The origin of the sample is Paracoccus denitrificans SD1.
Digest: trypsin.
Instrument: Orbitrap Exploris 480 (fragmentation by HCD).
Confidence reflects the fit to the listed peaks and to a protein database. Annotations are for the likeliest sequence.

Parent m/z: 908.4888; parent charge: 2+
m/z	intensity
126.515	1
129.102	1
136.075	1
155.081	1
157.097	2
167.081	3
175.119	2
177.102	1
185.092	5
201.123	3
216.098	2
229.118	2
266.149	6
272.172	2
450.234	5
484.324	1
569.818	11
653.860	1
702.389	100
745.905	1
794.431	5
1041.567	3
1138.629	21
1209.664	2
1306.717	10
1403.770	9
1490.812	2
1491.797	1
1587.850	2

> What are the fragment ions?
y13²⁺ at 702.389; y10 at 1138.629; y10²⁺ at 569.818; y12 at 1306.717; y13 at 1403.770; internal-PPA at 266.149; internal-PSPPA at 450.234; internal-PS at 185.092; y15²⁺ at 794.431; y9 at 1041.567; a2 at 201.123; internal-PS-H2O at 167.081; y14 at 1490.812; y1 at 175.119; y11 at 1209.664; y2 at 272.172; b2 at 229.118; internal-PS-CO at 157.097; y15 at 1587.850; y12²⁺ at 653.860; y4 at 484.324; y14²⁺ at 745.905

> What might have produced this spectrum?
1. EVPSPPAPPTMVELVPR: firm, 99%

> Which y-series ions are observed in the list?
y1, y2, y4, y9, y10, y11, y12, y13, y14 and y15.

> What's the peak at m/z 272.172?
The signal at m/z 272.172 is annotated y2: the last 2 residues (PR), charge 1+.